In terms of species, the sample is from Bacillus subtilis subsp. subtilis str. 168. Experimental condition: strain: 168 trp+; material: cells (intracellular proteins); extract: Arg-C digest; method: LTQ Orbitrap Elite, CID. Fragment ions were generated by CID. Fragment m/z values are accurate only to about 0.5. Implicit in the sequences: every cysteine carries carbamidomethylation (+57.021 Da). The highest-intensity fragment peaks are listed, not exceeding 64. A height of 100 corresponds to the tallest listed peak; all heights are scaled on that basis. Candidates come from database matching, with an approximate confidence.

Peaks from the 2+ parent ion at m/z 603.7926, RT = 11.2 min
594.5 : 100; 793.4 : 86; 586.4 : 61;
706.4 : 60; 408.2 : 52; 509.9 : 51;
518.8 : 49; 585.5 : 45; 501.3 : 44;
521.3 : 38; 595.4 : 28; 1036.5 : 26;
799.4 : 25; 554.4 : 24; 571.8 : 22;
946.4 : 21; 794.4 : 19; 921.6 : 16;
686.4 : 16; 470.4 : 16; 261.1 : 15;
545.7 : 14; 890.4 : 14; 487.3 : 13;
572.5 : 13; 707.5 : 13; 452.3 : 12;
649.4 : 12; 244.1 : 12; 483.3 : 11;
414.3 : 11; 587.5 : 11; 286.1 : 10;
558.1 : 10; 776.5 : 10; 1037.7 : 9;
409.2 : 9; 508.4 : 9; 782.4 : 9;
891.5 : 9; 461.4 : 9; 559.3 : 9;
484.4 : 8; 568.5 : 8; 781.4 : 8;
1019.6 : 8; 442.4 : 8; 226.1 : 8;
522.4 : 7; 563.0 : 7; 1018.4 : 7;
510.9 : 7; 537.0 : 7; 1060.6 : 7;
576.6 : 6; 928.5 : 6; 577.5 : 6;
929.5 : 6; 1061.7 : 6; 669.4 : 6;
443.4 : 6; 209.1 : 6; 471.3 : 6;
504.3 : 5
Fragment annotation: 261.1: y2; 286.1: b3; 408.2: y3; 409.2: y3 13C; 414.3: b4; 461.4: y8++; 483.3: b5-H2O; 501.3: b5; 504.3: y4-NH3; 509.9: y9-H2O++; 518.8: y9++; 521.3: y4; 522.4: y4 13C; 554.4: y10++; 594.5: parent-H2O++; 649.4: y5; 669.4: b7-NH3; 686.4: b7; 706.4: y6; 707.5: y6 13C; 781.4: b8-H2O; 782.4: b8-NH3; 793.4: y7; 794.4: y7 13C; 799.4: b8; 921.6: y8; 928.5: b9-H2O; 946.4: b9; 1018.4: y9-H2O; 1019.6: y9-NH3; 1036.5: y9; 1037.7: y9 13C; 1060.6: b10
Best candidate: VADQSGQIM[Oxidation]NK (confident, 99%)
PTMs: oxidation on M9
Formula: C48H83N15O19S
Monoisotopic mass: 1205.5710 Da
Precursor error: -0.3 ppm
Explained intensity: 66%
Taxon: Bacillus subtilis
Specificity: one end was not made by the enzyme
Stretches of unproven order: none